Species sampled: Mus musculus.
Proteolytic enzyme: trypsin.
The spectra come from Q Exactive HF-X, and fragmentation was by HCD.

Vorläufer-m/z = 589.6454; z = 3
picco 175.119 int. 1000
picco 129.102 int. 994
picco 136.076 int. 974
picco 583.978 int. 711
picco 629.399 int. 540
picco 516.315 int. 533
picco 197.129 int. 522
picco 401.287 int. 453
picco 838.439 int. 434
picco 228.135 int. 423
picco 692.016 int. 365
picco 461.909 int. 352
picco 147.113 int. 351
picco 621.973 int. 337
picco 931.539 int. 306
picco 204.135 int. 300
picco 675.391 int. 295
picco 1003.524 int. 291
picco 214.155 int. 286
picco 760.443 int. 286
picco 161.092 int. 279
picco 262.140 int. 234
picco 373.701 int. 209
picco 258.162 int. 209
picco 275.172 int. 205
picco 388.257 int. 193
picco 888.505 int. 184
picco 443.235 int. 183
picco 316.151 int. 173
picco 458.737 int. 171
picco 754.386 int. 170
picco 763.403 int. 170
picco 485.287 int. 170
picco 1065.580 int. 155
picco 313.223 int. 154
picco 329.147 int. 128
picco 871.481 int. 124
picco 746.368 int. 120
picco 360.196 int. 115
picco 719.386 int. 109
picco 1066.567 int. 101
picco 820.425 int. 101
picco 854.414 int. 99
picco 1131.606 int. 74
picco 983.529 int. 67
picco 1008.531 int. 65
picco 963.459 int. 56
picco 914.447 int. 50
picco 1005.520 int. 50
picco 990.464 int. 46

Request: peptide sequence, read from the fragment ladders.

Precursor at m/z 589.6454 and 3+, hence neutral mass 1765.914 Da.

y series, reading in from the C-terminus, initial value water plus a proton (19.018):
y1 175.119: +156.101 = R
y3 401.287: +226.168 = perhaps L/I + L/I
y4 516.315: +115.028 = D
y5 629.399: +113.084 = L/I
y6 760.443: +131.044 = M
y7 888.505: +128.062 = Q
y8 1003.524: +115.019 = D
y9 1131.606: +128.082 = K
MH+ exceeds the last y ion by 635.32, corresponding to unidentified residues

Partial sequence: [635.32 Da]KDQMLD[226.168 Da]R. Mass does not tell L from I, so L stands for either.

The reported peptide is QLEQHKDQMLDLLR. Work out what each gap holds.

- QLEQH: calculated 635.303, observed 635.32
- LL: calculated 226.168, observed 226.168
Calculated mass 1765.915 Da; observed 1765.914 Da.

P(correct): 0.99
What each peak is:
| m/z | ion |
|---|---|
| 175.119 | y1 |
| 583.978 | p-NH3+++ |
| 629.399 | y5 |
| 516.315 | y4 |
| 401.287 | y3 |
| 1003.524 | y8 |
| 214.155 | a2 |
| 760.443 | y6 |
| 373.701 | b6-H2O++ |
| 888.505 | y7 |
| 754.386 | y12-H2O++ |
| 763.403 | y12++ |
| 871.481 | y7-NH3 |
| 1131.606 | y9 |
| 990.464 | b8-NH3 |